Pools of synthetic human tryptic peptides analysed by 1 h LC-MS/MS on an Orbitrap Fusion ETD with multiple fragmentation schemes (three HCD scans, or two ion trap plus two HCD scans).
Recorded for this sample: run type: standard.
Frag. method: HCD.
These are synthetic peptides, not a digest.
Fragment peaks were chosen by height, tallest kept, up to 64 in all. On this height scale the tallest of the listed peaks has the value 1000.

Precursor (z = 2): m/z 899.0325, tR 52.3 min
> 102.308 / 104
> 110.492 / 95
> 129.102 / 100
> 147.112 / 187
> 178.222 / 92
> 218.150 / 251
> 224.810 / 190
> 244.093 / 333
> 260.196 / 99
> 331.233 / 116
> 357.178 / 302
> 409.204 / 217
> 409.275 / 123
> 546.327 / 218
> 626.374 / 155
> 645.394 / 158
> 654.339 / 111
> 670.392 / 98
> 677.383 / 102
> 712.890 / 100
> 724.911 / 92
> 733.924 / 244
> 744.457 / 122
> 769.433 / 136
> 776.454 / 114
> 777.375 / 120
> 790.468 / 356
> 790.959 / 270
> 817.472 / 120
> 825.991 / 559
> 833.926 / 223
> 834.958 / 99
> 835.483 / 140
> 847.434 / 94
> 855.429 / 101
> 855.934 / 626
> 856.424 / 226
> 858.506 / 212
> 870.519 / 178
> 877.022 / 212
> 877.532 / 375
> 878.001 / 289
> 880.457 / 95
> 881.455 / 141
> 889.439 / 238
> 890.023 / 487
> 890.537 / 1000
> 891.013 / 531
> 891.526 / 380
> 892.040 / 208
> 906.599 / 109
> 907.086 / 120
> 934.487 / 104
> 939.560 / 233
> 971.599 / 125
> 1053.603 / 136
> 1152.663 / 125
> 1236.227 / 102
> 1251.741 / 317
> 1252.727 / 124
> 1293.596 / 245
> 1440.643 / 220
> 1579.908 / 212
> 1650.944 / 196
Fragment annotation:
147.112  y1
218.150  y2
331.233  y3
546.327  y5
645.394  y6
744.457  y7
858.506  y8
971.599  y9
939.560  b8
1053.603  b9
1152.663  b10
1251.741  b11
626.374  b11++
733.924  b13++
1579.908  b14
790.468  b14++
1650.944  b15
825.991  b15++
129.102  y1-H2O
724.911  b13-H2O++
817.472  b15-NH3++
890.023  prec-H2O++
890.537  prec-NH3++
Call: VRESQLLLNVVSQLAK
Estimated probability: 99%
Residues whose order the peaks leave open: V1-L7, S12-Q13